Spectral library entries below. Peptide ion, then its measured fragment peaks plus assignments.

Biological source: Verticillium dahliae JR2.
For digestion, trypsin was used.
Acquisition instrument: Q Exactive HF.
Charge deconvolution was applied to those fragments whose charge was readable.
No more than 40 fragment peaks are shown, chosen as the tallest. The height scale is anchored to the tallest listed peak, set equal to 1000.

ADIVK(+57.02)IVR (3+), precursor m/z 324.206
572.387; 1000 (y(4)) / 86.097; 996 (L/I immonium) / 671.457; 908 (y(5)) / 201.123; 772 (DI-CO internal) / 141.066; 444
175.119; 434 (y(1)) / 387.272; 406 (y(3)) / 186.124; 371 / 72.082; 312 (V immonium) / 185.165; 293 (IV-CO internal)
159.077; 254 (a(2)) / 229.119; 233 (DI internal) / 187.071; 217 (b(2)) / 784.540; 195 (y(6)) / 274.187; 191 (y(2))
169.097; 162 / 136.076; 153 / 435.271; 142 / 129.102; 137 / 899.562; 136 (y(7))
115.087; 119 / 141.102; 109 / 120.081; 101 / 288.203; 95 / 70.066; 94
268.166; 83 / 313.721; 80 / 535.297; 78 / 255.673; 77 / 307.668; 51
183.112; 50 / 213.160; 50 (IV internal) / 373.193; 49 / 84.081; 43 / 88.040; 43 (D immonium)
156.102; 39 / 286.150; 37 / 398.272; 36 / 527.367; 34 / 304.161; 32
Certainty: 90%

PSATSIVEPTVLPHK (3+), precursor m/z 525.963
120.081; 1000 / 791.481; 952 (y(7)) / 381.224; 823 (y(3)) / 129.102; 478 (y(1)-H2O) / 539.284; 408 (b(6)-H2O)
171.113; 397 (PT-CO internal) / 147.113; 362 (y(1)) / 235.120; 294 (PH internal) / 110.072; 281 (H immonium) / 557.296; 276 (b(6))
246.181; 257 / 199.108; 251 (PT internal) / 800.500; 230 / 1050.645; 230 / 130.086; 202 (y(1)-NH3)
426.195; 189 (b(5)-H2O) / 169.134; 183 / 476.272; 162 / 284.170; 161 (y(2)) / 251.151; 155
223.155; 145 / 217.134; 143 / 357.176; 135 (b(4)) / 444.209; 135 (b(5)) / 363.212; 127 (y(3)-H2O)
593.376; 127 (y(5)) / 197.129; 125 / 136.076; 124 / 694.422; 123 (y(6)) / 173.128; 114
181.098; 114 (PT-H2O internal) / 339.165; 107 (b(4)-H2O) / 119.082; 105 / 774.438; 101 (y(7)-NH3) / 253.130; 100
298.177; 92 (PTV internal) / 225.098; 87 / 245.129; 87 / 256.128; 85 (b(3)) / 494.312; 83 (y(4))
Certainty: 99%

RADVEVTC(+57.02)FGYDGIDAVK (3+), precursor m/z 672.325
571.284; 1000 (b(5)) / 937.463; 717 (y(9)) / 753.390; 607 (b(7)-H2O) / 670.346; 540 (b(6)) / 855.505; 482
271.140; 391 / 771.401; 386 (b(7)) / 931.432; 375 (b(8)) / 717.379; 371 (y(7)) / 1084.529; 370 (y(10))
840.423; 334 / 602.351; 327 (y(6)) / 968.593; 174 / 880.444; 172 (y(8)) / 432.246; 164 (y(4))
1135.521; 154 (b(10)) / 214.156; 148 / 822.408; 134 / 642.359; 129 (a(6)) / 317.218; 126 (y(3))
343.169; 123 (b(3)) / 903.433; 117 (a(8)) / 1082.627; 113 / 442.274; 112 / 557.346; 108
286.141; 106 (ADV internal) / 1244.544; 104 / 280.111; 101 / 147.113; 99 (y(1)) / 384.224; 97
184.108; 92 / 1102.496; 89 / 193.097; 87 / 543.282; 80 / 428.250; 80
727.375; 77 / 743.397; 74 / 175.120; 73 / 226.119; 70 / 335.676; 63 (b(6)^2+)
Certainty: 99%